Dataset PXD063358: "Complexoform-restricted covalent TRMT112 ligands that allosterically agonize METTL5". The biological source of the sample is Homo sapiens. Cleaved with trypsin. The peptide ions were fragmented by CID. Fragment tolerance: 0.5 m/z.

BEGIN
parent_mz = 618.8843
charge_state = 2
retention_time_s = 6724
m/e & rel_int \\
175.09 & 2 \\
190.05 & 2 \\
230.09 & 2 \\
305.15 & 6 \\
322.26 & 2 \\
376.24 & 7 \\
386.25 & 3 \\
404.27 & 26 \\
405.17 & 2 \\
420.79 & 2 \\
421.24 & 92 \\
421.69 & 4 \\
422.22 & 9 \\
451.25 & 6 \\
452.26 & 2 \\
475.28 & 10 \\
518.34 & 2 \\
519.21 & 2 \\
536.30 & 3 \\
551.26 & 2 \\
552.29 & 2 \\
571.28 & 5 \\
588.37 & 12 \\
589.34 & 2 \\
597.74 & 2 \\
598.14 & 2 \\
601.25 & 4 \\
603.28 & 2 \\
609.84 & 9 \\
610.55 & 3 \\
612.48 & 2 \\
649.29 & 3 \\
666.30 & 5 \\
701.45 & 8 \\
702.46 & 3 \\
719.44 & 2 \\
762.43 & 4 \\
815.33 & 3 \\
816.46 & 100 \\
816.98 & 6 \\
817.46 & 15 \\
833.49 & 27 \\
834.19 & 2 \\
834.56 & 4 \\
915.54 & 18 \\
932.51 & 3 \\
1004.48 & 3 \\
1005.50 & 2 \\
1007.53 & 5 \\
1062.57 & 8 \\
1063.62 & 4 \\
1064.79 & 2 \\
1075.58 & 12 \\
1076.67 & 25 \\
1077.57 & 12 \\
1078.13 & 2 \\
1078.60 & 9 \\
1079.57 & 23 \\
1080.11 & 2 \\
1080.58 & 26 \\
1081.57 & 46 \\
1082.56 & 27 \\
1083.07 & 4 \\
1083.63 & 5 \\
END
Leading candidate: [TMTpro]-VALLDVFR
Probability correct: 99%
PTMs: a TMTpro tag on the N-terminus
Formula: C52[13C]7H98N12[15N]2O14
Error: -1.8 ppm
Explained intensity: 53%
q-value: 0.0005
Protein: DNA replication licensing factor MCM3 (MCM3, P25205)
Residues: 749-756
Organism: Homo sapiens
Precursor neutral mass: 1235.754 Da
Order not fixed by the main ion series: none
Fragment ions:
y(1) 175.09
y(2)-NH3 305.15
a(1) 376.24
b(1) 404.27
b(1)+i 405.17
y(3) 421.24
b(2) 475.28
y(4)-NH3 519.21
y(4) 536.30
b(3) 588.37
b(3)+i 589.34
parent-H2O(2+) 609.84
y(5) 649.29
b(4) 701.45
b(4)+i 702.46
y(6) 762.43
b(5) 816.46
y(7) 833.49
b(6) 915.54
b(7) 1062.57
b(7)+i 1063.62